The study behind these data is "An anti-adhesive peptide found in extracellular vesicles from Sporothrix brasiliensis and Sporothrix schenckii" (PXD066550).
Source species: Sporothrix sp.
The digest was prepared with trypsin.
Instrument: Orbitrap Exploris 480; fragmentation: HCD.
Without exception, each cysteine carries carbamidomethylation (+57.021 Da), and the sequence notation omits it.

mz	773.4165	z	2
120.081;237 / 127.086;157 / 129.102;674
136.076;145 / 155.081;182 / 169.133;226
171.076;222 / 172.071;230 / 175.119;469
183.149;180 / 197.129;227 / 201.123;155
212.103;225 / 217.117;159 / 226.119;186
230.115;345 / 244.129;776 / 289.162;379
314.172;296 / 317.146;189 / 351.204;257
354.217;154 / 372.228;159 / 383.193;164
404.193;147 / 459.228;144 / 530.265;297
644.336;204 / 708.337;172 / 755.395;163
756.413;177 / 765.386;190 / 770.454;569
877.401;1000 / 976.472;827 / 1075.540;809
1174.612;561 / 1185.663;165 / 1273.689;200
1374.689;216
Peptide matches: no confident match
Measured neutral mass: 1544.818 Da